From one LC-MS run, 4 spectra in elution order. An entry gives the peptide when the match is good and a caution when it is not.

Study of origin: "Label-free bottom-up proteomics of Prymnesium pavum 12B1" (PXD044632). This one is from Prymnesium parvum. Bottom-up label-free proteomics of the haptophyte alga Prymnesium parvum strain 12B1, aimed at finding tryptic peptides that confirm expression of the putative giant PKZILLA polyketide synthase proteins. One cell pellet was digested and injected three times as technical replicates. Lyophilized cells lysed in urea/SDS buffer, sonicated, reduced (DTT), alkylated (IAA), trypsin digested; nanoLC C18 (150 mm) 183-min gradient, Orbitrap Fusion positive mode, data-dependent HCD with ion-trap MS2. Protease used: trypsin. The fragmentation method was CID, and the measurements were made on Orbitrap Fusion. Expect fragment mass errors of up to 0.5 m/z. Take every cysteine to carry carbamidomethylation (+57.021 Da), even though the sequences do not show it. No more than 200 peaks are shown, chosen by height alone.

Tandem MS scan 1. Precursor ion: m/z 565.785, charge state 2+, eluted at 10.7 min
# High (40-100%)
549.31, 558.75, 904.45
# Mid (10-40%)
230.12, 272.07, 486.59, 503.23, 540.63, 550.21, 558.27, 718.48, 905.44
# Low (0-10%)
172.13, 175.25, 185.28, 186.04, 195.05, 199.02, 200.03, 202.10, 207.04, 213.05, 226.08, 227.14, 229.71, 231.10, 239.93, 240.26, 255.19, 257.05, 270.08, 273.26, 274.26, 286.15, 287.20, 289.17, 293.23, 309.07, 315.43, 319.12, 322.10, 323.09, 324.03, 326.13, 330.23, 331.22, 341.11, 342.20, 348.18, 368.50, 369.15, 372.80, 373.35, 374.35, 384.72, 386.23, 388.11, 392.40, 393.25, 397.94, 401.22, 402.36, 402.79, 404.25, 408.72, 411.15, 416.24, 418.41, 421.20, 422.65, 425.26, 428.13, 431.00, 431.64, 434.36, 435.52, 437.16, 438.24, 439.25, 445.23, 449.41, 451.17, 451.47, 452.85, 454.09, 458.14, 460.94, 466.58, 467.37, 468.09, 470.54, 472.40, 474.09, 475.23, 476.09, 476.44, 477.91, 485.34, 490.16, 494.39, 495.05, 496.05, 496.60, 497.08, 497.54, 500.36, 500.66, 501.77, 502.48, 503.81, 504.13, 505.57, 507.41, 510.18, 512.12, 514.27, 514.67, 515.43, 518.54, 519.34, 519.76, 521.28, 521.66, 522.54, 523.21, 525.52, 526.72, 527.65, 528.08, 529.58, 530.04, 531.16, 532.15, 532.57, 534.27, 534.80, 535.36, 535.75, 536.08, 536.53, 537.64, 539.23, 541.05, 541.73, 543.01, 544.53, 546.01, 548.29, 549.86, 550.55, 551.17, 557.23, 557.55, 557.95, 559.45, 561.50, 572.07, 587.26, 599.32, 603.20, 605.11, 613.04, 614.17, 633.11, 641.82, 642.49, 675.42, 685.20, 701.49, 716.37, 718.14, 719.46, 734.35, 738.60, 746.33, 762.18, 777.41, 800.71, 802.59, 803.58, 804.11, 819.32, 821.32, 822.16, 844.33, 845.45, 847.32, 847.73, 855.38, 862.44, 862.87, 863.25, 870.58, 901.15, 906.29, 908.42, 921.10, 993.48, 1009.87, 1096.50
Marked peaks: no assignments
Best hit: unidentified

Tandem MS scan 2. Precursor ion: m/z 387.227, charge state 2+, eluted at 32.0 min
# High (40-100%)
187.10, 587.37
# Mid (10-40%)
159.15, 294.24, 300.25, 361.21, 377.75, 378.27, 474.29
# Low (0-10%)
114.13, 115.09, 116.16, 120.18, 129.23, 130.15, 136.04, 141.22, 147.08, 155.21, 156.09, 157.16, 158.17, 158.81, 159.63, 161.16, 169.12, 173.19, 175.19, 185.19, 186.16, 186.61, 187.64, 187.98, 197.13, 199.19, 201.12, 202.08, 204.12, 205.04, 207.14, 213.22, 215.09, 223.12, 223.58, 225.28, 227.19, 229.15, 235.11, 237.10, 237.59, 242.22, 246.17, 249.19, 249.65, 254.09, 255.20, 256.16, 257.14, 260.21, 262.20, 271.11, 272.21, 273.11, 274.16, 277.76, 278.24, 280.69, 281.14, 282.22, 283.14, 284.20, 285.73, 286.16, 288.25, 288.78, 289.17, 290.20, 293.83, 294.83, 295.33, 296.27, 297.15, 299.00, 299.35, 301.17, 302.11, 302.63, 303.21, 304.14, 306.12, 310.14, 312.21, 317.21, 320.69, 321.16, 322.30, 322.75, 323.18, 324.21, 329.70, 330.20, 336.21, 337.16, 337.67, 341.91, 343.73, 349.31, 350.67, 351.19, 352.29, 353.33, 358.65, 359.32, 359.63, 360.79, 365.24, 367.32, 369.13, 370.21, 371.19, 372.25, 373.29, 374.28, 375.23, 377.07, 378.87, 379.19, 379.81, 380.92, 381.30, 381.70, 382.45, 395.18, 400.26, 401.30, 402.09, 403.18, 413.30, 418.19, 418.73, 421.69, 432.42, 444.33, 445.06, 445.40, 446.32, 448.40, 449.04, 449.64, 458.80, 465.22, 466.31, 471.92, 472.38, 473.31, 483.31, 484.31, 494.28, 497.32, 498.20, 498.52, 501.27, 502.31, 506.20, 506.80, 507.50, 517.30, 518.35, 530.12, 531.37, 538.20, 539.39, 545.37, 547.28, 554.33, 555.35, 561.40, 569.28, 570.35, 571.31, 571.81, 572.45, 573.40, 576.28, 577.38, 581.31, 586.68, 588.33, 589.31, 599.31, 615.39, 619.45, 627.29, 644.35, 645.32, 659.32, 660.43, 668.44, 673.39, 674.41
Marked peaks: y1 +R (175.19), y2 +D (290.20), y3 +A (361.21), y4 +I (474.29), y5 +I (587.37), y5²⁺ (294.24), b2 +SV (187.10), b3 +I (300.25), b4 +I (413.30), b5 +A (484.31), y1-H2O (157.16), a2 (159.15), parent-H2O²⁺ (378.27), y5 isotope (588.33)
Best hit: SVIIADR (good)
Share of listed intensity explained: 64% | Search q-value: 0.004 | Organism: Prymnesium parvum | Residues the ladder does not order: S1-V2

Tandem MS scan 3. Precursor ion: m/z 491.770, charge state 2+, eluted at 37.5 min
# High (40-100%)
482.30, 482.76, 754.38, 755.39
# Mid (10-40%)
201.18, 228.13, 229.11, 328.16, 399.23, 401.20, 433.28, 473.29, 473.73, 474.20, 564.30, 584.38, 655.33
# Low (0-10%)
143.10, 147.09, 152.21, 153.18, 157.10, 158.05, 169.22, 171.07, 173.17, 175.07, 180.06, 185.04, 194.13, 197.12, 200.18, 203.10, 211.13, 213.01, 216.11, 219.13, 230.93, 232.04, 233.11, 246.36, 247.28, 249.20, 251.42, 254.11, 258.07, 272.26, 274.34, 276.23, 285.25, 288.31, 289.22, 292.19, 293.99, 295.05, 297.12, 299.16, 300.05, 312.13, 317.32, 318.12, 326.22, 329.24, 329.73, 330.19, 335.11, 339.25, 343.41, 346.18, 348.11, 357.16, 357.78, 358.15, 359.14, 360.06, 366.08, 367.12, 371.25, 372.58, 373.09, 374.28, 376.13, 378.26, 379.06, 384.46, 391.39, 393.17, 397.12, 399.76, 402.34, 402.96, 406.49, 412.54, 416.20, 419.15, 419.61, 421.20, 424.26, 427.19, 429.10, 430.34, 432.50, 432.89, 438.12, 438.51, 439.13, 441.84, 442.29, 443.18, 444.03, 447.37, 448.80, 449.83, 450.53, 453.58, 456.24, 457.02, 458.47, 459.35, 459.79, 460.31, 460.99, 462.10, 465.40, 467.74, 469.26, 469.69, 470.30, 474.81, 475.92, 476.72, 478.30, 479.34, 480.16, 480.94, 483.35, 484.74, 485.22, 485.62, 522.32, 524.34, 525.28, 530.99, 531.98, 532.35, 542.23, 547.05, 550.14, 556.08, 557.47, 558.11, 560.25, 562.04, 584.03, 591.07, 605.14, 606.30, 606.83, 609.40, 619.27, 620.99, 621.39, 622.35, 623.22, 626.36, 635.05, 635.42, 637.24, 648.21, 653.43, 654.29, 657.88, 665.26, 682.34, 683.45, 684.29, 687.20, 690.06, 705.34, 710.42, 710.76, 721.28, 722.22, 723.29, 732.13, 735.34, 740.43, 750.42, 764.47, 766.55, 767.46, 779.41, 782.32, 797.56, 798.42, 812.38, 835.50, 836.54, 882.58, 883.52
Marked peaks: no assignments
Best hit: not identified

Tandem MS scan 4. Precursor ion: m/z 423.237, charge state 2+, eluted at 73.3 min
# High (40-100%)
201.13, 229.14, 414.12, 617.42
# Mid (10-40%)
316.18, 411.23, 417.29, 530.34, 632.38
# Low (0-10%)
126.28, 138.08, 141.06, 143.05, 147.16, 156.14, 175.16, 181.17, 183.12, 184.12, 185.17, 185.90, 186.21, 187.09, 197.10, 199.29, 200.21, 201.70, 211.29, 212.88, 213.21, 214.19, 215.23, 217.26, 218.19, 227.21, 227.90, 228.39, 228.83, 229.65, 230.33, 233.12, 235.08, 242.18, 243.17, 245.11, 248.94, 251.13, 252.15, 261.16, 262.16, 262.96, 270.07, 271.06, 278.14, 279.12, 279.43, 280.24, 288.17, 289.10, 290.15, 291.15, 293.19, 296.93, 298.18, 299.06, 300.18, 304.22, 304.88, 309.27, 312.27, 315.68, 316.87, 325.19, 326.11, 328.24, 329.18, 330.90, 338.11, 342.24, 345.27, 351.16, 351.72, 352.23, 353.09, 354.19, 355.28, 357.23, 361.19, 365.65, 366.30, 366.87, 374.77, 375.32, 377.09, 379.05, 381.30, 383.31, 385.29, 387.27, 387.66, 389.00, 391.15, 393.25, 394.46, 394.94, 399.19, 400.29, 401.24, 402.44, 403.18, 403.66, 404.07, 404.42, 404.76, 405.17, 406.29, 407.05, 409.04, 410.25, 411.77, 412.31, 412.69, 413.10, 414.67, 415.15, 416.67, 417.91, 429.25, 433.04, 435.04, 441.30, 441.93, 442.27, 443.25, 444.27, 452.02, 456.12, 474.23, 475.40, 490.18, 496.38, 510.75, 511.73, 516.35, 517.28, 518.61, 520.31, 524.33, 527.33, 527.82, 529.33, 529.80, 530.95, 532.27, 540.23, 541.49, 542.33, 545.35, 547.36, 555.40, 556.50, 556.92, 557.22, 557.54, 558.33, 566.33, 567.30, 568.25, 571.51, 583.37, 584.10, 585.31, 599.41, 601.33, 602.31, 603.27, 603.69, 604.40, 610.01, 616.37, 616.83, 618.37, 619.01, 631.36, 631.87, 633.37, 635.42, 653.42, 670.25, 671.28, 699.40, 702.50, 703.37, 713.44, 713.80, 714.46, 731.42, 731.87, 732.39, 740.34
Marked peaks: y1 +R (175.16), y2 +E (304.22), y3 +L (417.29), y4 +I (530.34), y5 +S (617.42), b2 +DL (229.14), b3 +S (316.18), b4 +I (429.25), b5 +L (542.33), b6 +E (671.28), b3-H2O (298.18), b4-H2O (411.23), a2 (201.13), a3 (288.17), parent-H2O²⁺ (414.12), y5 isotope (618.37)
Best hit: DLSILER (fair)